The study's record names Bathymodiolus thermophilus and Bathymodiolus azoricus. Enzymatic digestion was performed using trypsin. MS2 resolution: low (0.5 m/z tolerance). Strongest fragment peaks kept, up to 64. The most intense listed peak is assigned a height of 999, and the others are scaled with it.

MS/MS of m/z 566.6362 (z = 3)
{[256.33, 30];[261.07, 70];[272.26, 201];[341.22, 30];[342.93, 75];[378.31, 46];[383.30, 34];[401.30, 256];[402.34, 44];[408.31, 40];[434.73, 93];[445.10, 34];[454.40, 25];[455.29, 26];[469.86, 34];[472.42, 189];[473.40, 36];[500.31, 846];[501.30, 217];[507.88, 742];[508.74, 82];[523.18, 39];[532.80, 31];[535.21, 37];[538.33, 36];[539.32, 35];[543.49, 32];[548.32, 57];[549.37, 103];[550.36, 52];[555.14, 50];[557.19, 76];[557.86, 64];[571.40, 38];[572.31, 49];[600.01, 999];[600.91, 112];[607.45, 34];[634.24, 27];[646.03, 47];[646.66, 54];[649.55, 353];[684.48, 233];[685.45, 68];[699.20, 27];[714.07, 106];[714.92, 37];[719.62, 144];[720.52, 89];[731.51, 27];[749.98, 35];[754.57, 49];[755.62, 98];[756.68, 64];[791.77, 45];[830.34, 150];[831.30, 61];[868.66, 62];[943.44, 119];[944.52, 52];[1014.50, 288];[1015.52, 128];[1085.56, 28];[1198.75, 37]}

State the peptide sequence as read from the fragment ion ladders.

Precursor: m/z 566.6362; charge: 3+; neutral mass: 1696.887 Da.

y ladder, read from the C-terminal end, beginning with water plus a proton (19.018):
y2 272.26: +253.24 = a mass that would fit P + R
y3 401.30: +129.04 = E
y4 500.31: +99.01 = V
y5 571.40: +71.09 = A
y6 684.48: +113.08 = L/I
y7 755.62: +71.14 = A
y8 868.66: +113.04 = L/I
Delta mass, final y ion to intact peptide (MH+): 829.23 = an open gap

b series, read from the N-terminus, starting from a proton (1.007):
b2 261.07: +260.06 = a mass that would fit E + M, or F + L/I, or L/I + M(+15.99), or P + Y
b3 408.31: +147.24 = F
b5 634.24: +225.93 = a mass that would fit E + P, or L/I + L/I
b6 731.51: +97.27 = P
b7 830.34: +98.83 = V
b8 943.44: +113.10 = L/I
b9 1014.50: +71.06 = A
b11 1198.75: +184.25 = a mass that would fit A + L/I, or P + S

Reading, N- to C-terminus: [260.06]F[225.93]PVLALAVE[253.24] (unresolved stretches are given as masses). L is written for L/I.

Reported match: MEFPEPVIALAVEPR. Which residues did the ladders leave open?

ME accounts for the 260.06 gap (calc. 260.083).
PE accounts for the 225.93 gap (calc. 226.095).
PR accounts for the 253.24 gap (calc. 253.154).
Total: 1696.886 Da calculated, 1696.887 Da from the precursor.

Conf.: high
Peak annotations: 272.26 -> y2, 401.30 -> y3, 500.31 -> y4, 571.40 -> y5, 684.48 -> y6, 755.62 -> y7, 378.31 -> y7++, 868.66 -> y8, 434.73 -> y8++, 532.80 -> y10++, 646.03 -> y12++, 719.62 -> y13++, 261.07 -> b2, 408.31 -> b3, 634.24 -> b5, 731.51 -> b6, 830.34 -> b7, 943.44 -> b8, 472.42 -> b8++, 1014.50 -> b9, 507.88 -> b9++, 1198.75 -> b11, 600.01 -> b11++, 649.55 -> b12++, 714.07 -> b13++, 383.30 -> y3-H2O, 402.34 -> y3 iso1, 501.30 -> y4 iso1, 685.45 -> y6 iso1, 831.30 -> b7 iso1, 944.52 -> b8 iso1, 1015.52 -> b9 iso1